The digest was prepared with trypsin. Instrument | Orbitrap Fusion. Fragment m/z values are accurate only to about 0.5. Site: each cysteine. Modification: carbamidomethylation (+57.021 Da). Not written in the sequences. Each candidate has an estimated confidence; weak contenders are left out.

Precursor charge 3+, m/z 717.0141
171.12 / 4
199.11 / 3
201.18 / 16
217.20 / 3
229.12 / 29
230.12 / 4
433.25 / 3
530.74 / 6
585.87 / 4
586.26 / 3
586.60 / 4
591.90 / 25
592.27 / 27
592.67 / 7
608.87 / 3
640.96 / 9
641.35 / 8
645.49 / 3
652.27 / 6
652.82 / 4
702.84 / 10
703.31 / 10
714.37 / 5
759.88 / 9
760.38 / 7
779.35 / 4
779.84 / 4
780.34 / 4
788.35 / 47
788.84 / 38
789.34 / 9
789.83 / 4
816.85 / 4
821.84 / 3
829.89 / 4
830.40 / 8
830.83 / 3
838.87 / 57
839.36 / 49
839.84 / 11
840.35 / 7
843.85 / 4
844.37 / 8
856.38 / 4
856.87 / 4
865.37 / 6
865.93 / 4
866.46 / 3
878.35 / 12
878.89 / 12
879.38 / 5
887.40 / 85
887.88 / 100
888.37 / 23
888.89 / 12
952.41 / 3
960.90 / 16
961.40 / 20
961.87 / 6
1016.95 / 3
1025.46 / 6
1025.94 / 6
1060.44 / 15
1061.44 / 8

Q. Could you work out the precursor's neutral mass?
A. Using (m/z − 1.00728) × 3, the mass is 2148.020 Da.

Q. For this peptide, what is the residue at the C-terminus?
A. Arginine [R].

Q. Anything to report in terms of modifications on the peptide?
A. No, none to report.

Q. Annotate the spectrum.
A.
m/z 433.25: y(5)
m/z 779.35: y(9)
m/z 1060.44: y(12)
m/z 530.74: y(12) 2+
m/z 608.87: y(13) 2+
m/z 652.27: y(14) 2+
m/z 702.84: y(15) 2+
m/z 759.88: y(16) 2+
m/z 788.35: y(17) 2+
m/z 838.87: y(18) 2+
m/z 592.27: y(19) 3+
m/z 961.40: y(20) 2+
m/z 640.96: y(20) 3+
m/z 1025.46: y(21) 2+
m/z 229.12: b(2)
m/z 201.18: a(2)
m/z 878.35: b(18)-H2O 2+ or y(19)-H2O 2+
m/z 887.40: y(19) 2+ or b(18) 2+
m/z 1061.44: y(12) iso1

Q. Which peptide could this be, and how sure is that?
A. VEFPTGNTSRPPSSGTTGGGSR
P(correct): 99%
Could also be: none found

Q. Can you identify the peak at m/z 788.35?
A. The ion y(17) 2+ gives the peak at m/z 788.35; it corresponds to the last 17 residues (GNTSRPPSSGTTGGGSR), charge 2+.